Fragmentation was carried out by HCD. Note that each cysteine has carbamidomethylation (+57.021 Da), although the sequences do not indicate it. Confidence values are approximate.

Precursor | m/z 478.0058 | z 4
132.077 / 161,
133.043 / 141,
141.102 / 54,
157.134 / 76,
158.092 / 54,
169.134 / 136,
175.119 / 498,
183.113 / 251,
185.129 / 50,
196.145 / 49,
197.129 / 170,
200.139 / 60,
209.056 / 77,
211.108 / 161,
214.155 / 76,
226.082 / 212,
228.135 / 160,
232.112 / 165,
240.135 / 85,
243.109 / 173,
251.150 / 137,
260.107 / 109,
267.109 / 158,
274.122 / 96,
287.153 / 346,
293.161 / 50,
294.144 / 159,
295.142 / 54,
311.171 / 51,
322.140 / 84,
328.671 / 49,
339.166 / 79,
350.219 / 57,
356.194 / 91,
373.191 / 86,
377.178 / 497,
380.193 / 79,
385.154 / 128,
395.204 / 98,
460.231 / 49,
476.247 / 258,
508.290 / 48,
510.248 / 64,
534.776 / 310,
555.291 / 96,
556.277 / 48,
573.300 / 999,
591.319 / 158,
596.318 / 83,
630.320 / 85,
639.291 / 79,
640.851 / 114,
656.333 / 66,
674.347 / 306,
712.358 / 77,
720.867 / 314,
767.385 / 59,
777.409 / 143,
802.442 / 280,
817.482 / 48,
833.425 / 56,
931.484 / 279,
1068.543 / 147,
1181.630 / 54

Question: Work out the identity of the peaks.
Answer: 175.119 y1 +R | 377.178 y3 +SD | 476.247 y4 +V | 573.300 y5 +P | 287.153 y5(2+) | 674.347 y6 +T | 802.442 y7 +K | 931.484 y8 +E | 1068.543 y9 +H | 534.776 y9(2+) | 1181.630 y10 +L | 591.319 y10(2+) | 640.851 y11(2+) +V | 720.867 y12(2+) +C | 777.409 y13(2+) +L | 228.135 b2 +LN | 356.194 b3 +Q | 158.092 y1-NH3 | 555.291 y5-H2O | 556.277 y5-NH3 | 656.333 y6-H2O | 328.671 y6-H2O(2+) | 712.358 y12-NH3(2+) | 211.108 b2-NH3 | 339.166 b3-NH3 | 200.139 a2 | 169.134 internal PV-CO | 197.129 internal PV | 232.112 internal CV-CO | 243.109 internal NQ | 251.150 internal LH | 260.107 internal CV | 267.109 internal HE | 274.122 internal LC | 350.219 internal VLH | 373.191 internal LCV | 380.193 internal LHE | 395.204 internal HEK | 508.290 internal LHEK | 510.248 internal CVLH | 133.043 Imm-C(cam)

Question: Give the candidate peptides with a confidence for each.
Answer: LNQLCVLHEKTPVSDR
Estimated confidence: 99%

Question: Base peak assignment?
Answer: m/z 573.300 is y5: the last 5 residues (PVSDR), charge 1+.